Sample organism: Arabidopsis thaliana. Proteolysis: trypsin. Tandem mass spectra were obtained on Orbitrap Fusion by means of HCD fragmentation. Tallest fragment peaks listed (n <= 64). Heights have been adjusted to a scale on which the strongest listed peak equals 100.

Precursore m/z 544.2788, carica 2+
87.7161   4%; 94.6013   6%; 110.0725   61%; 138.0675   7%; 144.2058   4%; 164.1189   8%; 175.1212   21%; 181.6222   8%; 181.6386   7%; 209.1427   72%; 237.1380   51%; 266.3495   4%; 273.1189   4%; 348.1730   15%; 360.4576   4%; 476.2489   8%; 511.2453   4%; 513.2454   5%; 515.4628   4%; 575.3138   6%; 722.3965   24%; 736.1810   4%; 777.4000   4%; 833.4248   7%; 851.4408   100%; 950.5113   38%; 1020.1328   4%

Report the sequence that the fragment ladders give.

Precursor: m/z 544.2788; charge: 2+; neutral mass: 1086.543 Da.

The y ladder begins at 19.018 (water plus a proton) and is read from the C-terminus:
y1 175.1212: +156.1034 = R
y(n) 476.2489: +301.1277 = a gap that this step does not resolve
y(n) 575.3138: +99.0649 = V
y(n) 722.3965: +147.0827 = F
y(n) 851.4408: +129.0443 = E
y(n) 950.5113: +99.0705 = V
Beyond the last y ion, up to the whole peptide (MH+): 137.04 = H

b series read N-terminus first; origin at a proton (1.007):
b2 237.1380: +236.1307 = a gap that could be H + V
b4 513.2454: +276.1074 = a gap that could be E + F

Together the steps give HVEFV[301.1277 Da]R, with each open stretch written as its mass.

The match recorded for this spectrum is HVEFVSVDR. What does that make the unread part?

301.1277 Da is SVD, whose residues add up to 301.127.
Its calculated mass is 1086.546 Da, and the precursor gives 1086.543.

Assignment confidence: confident, 99%
Marked peaks:
110.0725 → imm H
175.1212 → y1
209.1427 → a2
237.1380 → b2
273.1189 → y2-NH3
348.1730 → b3-H2O
476.2489 → y4
513.2454 → b4
575.3138 → y5
722.3965 → y6
833.4248 → y7-H2O
851.4408 → y7
950.5113 → y8